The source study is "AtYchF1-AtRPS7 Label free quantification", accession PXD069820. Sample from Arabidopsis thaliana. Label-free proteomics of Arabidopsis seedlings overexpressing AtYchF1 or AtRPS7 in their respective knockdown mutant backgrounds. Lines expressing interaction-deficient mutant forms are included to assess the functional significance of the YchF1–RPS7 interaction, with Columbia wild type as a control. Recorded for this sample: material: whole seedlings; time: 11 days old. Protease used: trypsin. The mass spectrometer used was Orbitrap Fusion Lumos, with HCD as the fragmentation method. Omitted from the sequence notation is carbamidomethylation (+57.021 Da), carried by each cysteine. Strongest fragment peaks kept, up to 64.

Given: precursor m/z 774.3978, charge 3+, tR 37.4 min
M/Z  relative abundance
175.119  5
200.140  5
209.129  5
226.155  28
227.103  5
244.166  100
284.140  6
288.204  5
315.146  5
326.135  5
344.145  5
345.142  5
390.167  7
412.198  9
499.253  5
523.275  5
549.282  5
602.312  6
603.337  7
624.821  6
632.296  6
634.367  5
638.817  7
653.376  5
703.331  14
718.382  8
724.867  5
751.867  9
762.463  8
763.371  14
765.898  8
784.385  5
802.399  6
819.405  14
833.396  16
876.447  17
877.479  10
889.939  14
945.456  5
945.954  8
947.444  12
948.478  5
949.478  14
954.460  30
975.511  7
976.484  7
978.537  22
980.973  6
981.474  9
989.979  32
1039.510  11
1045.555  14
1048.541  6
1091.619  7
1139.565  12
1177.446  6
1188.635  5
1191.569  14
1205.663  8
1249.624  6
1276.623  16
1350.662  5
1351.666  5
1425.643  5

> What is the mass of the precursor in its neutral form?
A neutral mass of 2320.172 Da follows from (m/z − 1.00728) × 3.

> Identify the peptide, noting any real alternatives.
KPWQITGPCAHPEYLEAVPK
ID confidence: 0.98

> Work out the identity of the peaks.
b2-NH3 = 209.13 | b2 = 226.16 | internal PE = 227.10 | y2 = 244.17 | internal PW = 284.14 | internal WQ = 315.15 | internal PEY = 390.17 | internal PWQ = 412.20 | internal PEYLE = 632.30 | b11++ = 638.82 | b5 = 653.38 | internal PEYLEA = 703.33 | b13++ = 751.87 | y14++ = 784.39 | b14++ = 833.40 | b15++ = 889.94 | b16-H2O++ = 945.46 | b16-NH3++ = 945.95 | b16++ = 954.46 | b17-H2O++ = 980.97 | b17-NH3++ = 981.47 | b17++ = 989.98 | b18++ = 1039.51 | y9 = 1045.56 | b10 = 1139.57 | b11 = 1276.62
Probably mixed in: VPTSNVSVVDLTCR [z=2] - y1 = 175.12 | b5 = 499.25 | y4 = 549.28 | y8 = 949.48 | y9 = 1048.54 | y11 = 1249.62 | y12 = 1350.66